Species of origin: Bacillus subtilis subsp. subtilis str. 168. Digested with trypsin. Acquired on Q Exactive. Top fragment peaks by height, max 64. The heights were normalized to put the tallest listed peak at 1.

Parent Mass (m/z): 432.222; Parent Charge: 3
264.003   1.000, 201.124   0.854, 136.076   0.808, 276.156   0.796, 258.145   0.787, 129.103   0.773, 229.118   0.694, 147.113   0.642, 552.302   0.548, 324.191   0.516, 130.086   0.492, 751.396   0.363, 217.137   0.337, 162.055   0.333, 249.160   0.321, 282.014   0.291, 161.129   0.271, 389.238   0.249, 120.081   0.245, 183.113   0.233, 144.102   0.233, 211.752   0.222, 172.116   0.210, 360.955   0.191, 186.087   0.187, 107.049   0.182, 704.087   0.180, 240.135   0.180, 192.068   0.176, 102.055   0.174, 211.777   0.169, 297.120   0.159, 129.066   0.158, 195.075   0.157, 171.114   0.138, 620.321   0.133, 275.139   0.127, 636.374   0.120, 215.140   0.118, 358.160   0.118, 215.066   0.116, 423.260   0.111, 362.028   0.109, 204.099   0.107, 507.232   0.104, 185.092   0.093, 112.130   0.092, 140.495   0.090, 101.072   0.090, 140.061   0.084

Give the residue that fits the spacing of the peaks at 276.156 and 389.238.
For a gap of 113.082, the match is leucine or isoleucine (L/I), with residue mass 113.084.

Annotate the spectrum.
{"y1 +K": 147.11, "y2 +E": 276.16, "y3 +I": 389.24, "y4 +Y": 552.30, "b2 +VE": 229.12, "b3 +E": 358.16, "y1-H2O": 129.10, "y1-NH3": 130.09, "y2-H2O": 258.15, "a2": 201.12, "internal-GQ": 186.09, "imm(Q)": 101.07, "imm(E)": 102.06, "imm(Y)": 136.08}

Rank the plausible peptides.
* VEEGQTVYIEK (99%)

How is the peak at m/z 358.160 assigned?
The ion observed at m/z 358.160 is b3. It represents the first 3 residues (VEE), charge 1+.

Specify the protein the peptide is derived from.
Large ribosomal subunit protein bL21 (rplU, P26908), residues 14 to 24.

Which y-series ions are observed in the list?
y1, y2, y3 and y4.

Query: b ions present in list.
b2 and b3.